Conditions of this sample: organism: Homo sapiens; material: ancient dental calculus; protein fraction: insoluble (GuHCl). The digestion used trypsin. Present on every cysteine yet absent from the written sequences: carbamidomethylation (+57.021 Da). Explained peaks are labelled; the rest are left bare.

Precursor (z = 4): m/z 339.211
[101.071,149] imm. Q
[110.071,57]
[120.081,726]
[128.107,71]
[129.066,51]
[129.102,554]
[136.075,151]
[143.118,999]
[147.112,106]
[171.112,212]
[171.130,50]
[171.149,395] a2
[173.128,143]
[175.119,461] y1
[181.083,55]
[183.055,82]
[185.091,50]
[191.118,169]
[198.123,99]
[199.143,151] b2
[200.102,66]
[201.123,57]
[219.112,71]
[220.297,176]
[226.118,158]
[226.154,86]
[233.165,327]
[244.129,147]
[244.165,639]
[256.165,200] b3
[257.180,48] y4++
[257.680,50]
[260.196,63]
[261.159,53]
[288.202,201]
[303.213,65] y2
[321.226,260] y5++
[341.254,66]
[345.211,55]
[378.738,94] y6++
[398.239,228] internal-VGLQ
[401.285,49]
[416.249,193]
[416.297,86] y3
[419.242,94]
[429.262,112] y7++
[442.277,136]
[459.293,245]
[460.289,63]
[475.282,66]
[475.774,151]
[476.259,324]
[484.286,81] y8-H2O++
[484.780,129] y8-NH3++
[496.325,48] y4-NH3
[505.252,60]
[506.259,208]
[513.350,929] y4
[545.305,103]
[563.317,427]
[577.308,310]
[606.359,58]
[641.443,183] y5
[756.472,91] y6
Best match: VVGLQTDKPLKR (secure)
Chemical formula: C60H108N18O17 | Intensity explained: 31% | Backbone bonds with an ion: 9 of 11 | Precursor neutral mass: 1352.815 Da | Residues the ladder does not order: L4-Q5